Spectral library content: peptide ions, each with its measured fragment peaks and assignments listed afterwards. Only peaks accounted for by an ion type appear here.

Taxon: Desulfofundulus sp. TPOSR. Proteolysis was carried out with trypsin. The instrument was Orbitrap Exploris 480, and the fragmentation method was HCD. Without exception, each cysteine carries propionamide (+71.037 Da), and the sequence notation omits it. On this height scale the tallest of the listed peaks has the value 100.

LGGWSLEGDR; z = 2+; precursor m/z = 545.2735
mz 143.119 intens 7 (a2)
mz 159.093 intens 34 (immonium W)
mz 171.113 intens 17 (b2)
mz 173.130 intens 3 (SL-CO internal)
mz 175.120 intens 14 (y1)
mz 200.140 intens 4 (a3)
mz 201.125 intens 4 (SL internal)
mz 216.115 intens 8 (GW-CO internal)
mz 228.135 intens 14 (b3)
mz 243.137 intens 5 (LE internal)
mz 244.109 intens 9 (GW internal)
mz 301.130 intens 3 (GGW internal)
mz 329.664 intens 3 (y6-H2O++)
mz 347.171 intens 33 (y3)
mz 386.221 intens 16 (a4)
mz 414.215 intens 5 (b4)
mz 423.196 intens 4 (y7-NH3++)
mz 476.212 intens 25 (y4)
mz 479.725 intens 3 (y9-H2O++)
mz 589.296 intens 31 (y5)
mz 658.318 intens 3 (y6-H2O)
mz 676.329 intens 100 (y6)
mz 862.411 intens 16 (y7)
mz 919.433 intens 35 (y8)
mz 976.452 intens 71 (y9)
Match confidence: confident, 99%

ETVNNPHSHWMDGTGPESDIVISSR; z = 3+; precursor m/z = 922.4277
mz 159.093 intens 27 (immonium W)
mz 213.087 intens 29 (b2-H2O)
mz 214.119 intens 12 (VN internal)
mz 227.104 intens 12 (PE internal)
mz 231.099 intens 16 (b2)
mz 312.157 intens 18 (b3-H2O)
mz 349.183 intens 42 (y3)
mz 462.268 intens 48 (y4)
mz 551.791 intens 58 (y10++)
mz 558.257 intens 15 (b5)
mz 561.337 intens 62 (y5)
mz 580.299 intens 12 (y11++)
mz 592.763 intens 11 (b10-H2O++)
mz 593.266 intens 17 (b10-NH3++)
mz 601.774 intens 20 (b10++)
mz 674.422 intens 55 (y6)
mz 715.802 intens 22 (b12-H2O++)
mz 716.301 intens 23 (b12-NH3++)
mz 724.811 intens 15 (b12++)
mz 789.448 intens 39 (y7)
mz 794.848 intens 12 (b14-H2O++)
mz 795.336 intens 13 (b14-NH3++)
mz 803.848 intens 12 (b14++)
mz 823.347 intens 19 (b15-H2O++)
mz 823.852 intens 22 (b15-NH3++)
mz 832.356 intens 18 (b15++)
mz 876.479 intens 67 (y8)
mz 916.429 intens 23 (p-H2O+++)
mz 987.478 intens 12 (y18++)
mz 998.449 intens 18 (b9-H2O)
mz 1005.527 intens 25 (y9)
mz 1016.461 intens 16 (b9)
mz 1037.937 intens 12 (b19-NH3++)
mz 1046.453 intens 12 (b19++)
mz 1047.461 intens 12 (y19-NH3++)
mz 1055.997 intens 15 (y19++)
mz 1095.521 intens 16 (y20-H2O++)
mz 1102.579 intens 88 (y10)
mz 1104.532 intens 57 (y20++)
mz 1153.010 intens 10 (y21-NH3++)
mz 1159.599 intens 100 (y11)
mz 1202.548 intens 11 (b10)
mz 1218.560 intens 14 (y22++)
mz 1219.057 intens 32 (y22++ isotope)
mz 1260.647 intens 18 (y12)
mz 1317.670 intens 41 (y13)
mz 1432.717 intens 35 (y14)
mz 1563.745 intens 16 (y15)
Match confidence: confident, 99%